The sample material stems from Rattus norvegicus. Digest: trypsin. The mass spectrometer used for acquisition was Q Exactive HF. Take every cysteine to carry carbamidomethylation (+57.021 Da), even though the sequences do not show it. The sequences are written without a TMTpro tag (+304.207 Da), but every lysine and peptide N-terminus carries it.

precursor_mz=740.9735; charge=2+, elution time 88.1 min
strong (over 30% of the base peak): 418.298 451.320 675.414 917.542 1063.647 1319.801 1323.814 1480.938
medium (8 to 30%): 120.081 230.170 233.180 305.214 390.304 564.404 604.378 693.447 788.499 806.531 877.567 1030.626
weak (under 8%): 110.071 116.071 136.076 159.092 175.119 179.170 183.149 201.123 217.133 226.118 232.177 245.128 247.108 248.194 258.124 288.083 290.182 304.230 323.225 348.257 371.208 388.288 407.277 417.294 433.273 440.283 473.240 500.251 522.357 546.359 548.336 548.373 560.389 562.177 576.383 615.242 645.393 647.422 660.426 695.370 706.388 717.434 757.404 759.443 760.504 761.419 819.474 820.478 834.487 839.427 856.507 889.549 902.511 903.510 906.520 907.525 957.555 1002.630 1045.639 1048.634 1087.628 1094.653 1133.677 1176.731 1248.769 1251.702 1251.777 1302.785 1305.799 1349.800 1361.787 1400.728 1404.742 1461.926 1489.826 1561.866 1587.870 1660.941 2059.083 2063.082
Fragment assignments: 159.09 [imm. W]; 258.12 [internal WA]; 305.21 [tag ion]; 371.21 [internal WAL]; 390.30 [a(1)]; 418.30 [b(1)]; 451.32 [y(1)]; 500.25 [internal WALE]; 564.40 [y(2)]; 576.38 [a(2)]; 604.38 [b(2)]; 647.42 [a(3)]; 675.41 [b(3)]; 693.45 [y(3)]; 760.50 [a(4)]; 788.50 [b(4)]; 806.53 [y(4)]; 877.57 [y(5)]; 889.55 [a(5)]; 917.54 [b(5)]; 1002.63 [a(6)]; 1030.63 [b(6)]; 1045.64 [y(6)-18]; 1063.65 [y(6)]; 1480.94 [parent]
Leading candidate: IWALELK
Match probability: 0.99
PTMs: only the fixed ones; Elemental formula: C59[13C]14H119N11[15N]4O16; Intensity explained: 60%; Bonds covered: 6 of 6; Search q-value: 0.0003; Taxon: Rattus norvegicus; Precursor neutral mass: 1479.932 Da